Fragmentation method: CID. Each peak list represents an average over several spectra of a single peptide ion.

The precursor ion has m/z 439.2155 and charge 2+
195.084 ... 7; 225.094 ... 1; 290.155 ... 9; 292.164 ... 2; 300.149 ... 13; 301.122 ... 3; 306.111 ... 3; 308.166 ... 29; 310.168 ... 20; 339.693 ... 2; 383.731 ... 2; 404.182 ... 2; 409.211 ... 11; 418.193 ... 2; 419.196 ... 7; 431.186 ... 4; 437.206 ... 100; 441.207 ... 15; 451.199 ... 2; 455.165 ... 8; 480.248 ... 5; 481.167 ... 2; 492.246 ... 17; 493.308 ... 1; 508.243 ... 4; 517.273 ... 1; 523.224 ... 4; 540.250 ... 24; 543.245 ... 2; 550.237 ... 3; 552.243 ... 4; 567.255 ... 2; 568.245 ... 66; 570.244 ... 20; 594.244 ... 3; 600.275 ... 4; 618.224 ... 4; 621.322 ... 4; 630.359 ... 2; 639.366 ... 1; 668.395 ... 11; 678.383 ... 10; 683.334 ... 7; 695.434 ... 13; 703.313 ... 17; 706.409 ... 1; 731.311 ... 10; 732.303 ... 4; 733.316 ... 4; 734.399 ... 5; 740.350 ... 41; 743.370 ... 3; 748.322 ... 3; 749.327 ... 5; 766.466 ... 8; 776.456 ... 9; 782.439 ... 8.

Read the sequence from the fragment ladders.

For precursor m/z 439.2155 and charge 2+: neutral mass 876.416 Da.

With water plus a proton (19.018) as the starting point, the y ladder from the C-terminus reads:
y2 310.168: +291.150 = a gap that could be K + Y
y3 441.207: +131.039 = M
y4 570.244: +129.037 = E
y5 683.334: +113.090 = L/I
y6 740.350: +57.016 = G
Difference between MH+ and the last y ion: 137.07 = H

Stepping through the b ions from the N-terminus, beginning from a proton (1.007):
b2 195.084: +194.077 = a gap that could be G + H
b3 308.166: +113.082 = L/I
b4 437.206: +129.040 = E
b5 568.245: +131.039 = M
b6 731.311: +163.066 = Y
End of the b ladder to MH+ - H2O: 128.10 = K

Peptide matched to the spectrum: HGIEMYK, computed mass 876.416 Da. The masses do not tell L from I, so that choice is not read from the ladders.

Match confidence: very strong
Peak assignments:
* 310.168 = y2
* 441.207 = y3
* 570.244 = y4
* 683.334 = y5
* 740.350 = y6
* 195.084 = b2
* 308.166 = b3
* 437.206 = b4
* 568.245 = b5
* 731.311 = b6
* 292.164 = y2-18
* 552.243 = y4-18
* 290.155 = b3-18
* 419.196 = b4-18
* 550.237 = b5-18
* 409.211 = a4
* 540.250 = a5
* 703.313 = a6
* 300.149 = int. GIE
* 431.186 = int. GIEM
* 732.303 = b6 13C
* 733.316 = b6 13C2